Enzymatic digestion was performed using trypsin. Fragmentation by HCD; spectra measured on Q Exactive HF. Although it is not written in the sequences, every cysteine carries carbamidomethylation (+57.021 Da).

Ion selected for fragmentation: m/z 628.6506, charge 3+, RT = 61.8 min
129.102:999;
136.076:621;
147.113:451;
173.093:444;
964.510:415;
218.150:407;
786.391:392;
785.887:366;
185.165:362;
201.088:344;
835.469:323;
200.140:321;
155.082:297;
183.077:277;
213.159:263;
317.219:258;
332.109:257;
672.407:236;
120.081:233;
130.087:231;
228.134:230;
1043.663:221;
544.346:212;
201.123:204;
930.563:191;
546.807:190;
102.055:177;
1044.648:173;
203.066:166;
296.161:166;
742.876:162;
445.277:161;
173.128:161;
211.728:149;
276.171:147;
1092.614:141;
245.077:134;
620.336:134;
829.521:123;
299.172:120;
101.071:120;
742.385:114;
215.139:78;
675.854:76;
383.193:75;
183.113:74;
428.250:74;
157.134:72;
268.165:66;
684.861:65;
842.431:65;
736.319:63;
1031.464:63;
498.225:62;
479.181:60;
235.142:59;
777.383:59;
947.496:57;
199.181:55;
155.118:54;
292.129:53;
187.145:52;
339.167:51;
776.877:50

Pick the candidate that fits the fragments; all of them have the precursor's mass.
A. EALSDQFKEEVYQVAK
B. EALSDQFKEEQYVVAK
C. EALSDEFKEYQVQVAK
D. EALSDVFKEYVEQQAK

C = EALSDEFKEYQVQVAK.

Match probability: 99%
Ions assigned: imm. Q at 101.071; a1 at 102.055; imm. F at 120.081; y1-H2O at 129.102; y1-NH3 at 130.087; imm. Y at 136.076; y1 at 147.113; a2 at 173.093; b2-H2O at 183.077; y2-H2O at 200.140; b2 at 201.088; y2-NH3 at 201.123; internal SD at 203.066; y2 at 218.150; internal QV at 228.134; internal DE at 245.077; internal FK at 276.171; internal YQ at 292.129; b3-H2O at 296.161; internal QVA at 299.172; y3 at 317.219; internal SDE at 332.109; b4-H2O at 383.193; y4-NH3 at 428.250; y4 at 445.277; internal SDEF at 479.181; b5-H2O at 498.225; y5 at 544.346; y9(2+) at 546.807; y10(2+) at 620.336; y6 at 672.407; y11-H2O(2+) at 675.854; y11(2+) at 684.861; y12(2+) at 742.385; y13-H2O(2+) at 776.877; y13-NH3(2+) at 777.383; y13(2+) at 785.887; y13(2+)+i at 786.391; y7 at 835.469; y14(2+) at 842.431; y8-NH3 at 947.496; y8 at 964.510; b9-H2O at 1031.464; y9 at 1092.614